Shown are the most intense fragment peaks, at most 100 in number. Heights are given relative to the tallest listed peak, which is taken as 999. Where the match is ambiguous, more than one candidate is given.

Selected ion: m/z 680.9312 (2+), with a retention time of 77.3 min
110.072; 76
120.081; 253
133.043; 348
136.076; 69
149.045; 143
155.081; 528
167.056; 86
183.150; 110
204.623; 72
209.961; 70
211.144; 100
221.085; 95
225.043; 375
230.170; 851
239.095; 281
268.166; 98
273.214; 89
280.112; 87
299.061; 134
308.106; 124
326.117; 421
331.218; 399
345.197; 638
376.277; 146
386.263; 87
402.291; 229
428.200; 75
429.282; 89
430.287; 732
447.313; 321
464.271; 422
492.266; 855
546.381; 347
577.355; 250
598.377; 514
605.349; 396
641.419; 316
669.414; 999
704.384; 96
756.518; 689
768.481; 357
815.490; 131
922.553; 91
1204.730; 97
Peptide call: (tmt)-DFLPLVAK(tmt) (prob. 99%)
PTMs: a TMT 6/10/11-plex tag on the N-terminus and a TMT 6/10/11-plex tag on K8
Formula: C60[13C]8H111N11[15N]2O15
Precursor mass error: -3.9 ppm
Bonds covered: 6 of 7
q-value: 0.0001
Ions assigned: imm. F = 120.081; int(LP-CO) = 183.150; int(LP) = 211.144; whole tag = 230.170; b1+ = 345.197; y1+ = 376.277; y2-NH3+ = 430.287; y2+ = 447.313; a2+ = 464.271; b2+ = 492.266; y3+ = 546.381; a3+ = 577.355; b3+ = 605.349; y5+ = 756.518; b5+ = 815.490

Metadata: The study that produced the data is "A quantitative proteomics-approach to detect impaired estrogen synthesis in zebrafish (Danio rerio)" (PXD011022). Source species: Danio rerio. Sample conditions: material: liver; time: 21 days exposure. Proteolysis was carried out with trypsin. Instrument for these spectra: Q Exactive.